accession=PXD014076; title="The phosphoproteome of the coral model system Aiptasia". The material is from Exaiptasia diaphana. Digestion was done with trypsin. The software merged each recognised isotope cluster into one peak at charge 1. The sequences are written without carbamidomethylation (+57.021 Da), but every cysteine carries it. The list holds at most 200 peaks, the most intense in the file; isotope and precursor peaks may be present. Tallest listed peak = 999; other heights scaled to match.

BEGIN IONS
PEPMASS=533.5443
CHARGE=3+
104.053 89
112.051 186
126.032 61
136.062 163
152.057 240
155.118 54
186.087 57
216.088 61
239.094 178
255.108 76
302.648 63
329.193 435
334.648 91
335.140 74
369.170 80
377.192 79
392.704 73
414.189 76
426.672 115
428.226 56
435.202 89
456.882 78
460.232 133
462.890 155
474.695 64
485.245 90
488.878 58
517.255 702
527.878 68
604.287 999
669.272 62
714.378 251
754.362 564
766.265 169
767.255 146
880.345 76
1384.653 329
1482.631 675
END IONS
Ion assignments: 329.193 [y3 +GPR]; 460.232 [y4 +M]; 517.255 [y5 +G]; 604.287 [y6 +S]; 302.648 [y6 2+]; 104.053 [immonium M]
Best hit: QPS(ph)HQGS(ph)ISGMGPR
Est. probability: 0.90
Modifications: phosphorylation on S3 and phosphorylation on S7
Share of listed intensity explained: 35%
Cleavages seen: 4 of 13
Protein match: G-protein coupled receptors family 1 profile domain-containing protein (A0A913X7H3)
Species: Exaiptasia diaphana
Neutral mass: 1597.611 Da
Residues the ladder does not order: Q1-I8, G12-R14